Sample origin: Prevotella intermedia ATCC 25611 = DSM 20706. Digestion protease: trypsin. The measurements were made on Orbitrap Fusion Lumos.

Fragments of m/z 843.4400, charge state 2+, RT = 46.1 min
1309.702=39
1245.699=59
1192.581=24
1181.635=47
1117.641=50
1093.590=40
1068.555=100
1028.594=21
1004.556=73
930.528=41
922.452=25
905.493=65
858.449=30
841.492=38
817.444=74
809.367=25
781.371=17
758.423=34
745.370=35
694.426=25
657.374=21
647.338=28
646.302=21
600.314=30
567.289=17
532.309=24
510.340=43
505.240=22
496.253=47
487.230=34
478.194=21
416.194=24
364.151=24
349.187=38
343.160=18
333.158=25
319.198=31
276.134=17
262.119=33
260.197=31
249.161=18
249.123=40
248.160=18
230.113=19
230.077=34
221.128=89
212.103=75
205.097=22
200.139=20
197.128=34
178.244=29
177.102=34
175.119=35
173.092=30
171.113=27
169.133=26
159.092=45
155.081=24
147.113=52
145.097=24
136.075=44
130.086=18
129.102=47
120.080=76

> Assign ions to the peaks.
y1 at 147.11, y2 at 260.20, y4 at 510.34, y5 at 657.37, y6 at 758.42, y7 at 905.49, y8 at 1068.56, y9 at 1181.64, y11 at 1309.70, b2 at 173.09, b3 at 230.11, b6 at 505.24, y1-H2O at 129.10, y1-NH3 at 130.09, y6-CH4SO at 694.43, y7-CH4SO at 841.49, y8-CH4SO at 1004.56, y9-CH4SO at 1117.64, y11-CH4SO at 1245.70, b2-H2O at 155.08, b3-H2O at 212.10, b5-H2O at 416.19, b6-H2O at 487.23, b7-H2O at 600.31, a2 at 145.10, int GFG at 262.12, int FGA at 276.13, int GFGA at 333.16, immonium F at 120.08, immonium Y at 136.08

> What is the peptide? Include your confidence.
ATGFGALYFTM(ox)HLLK (99%)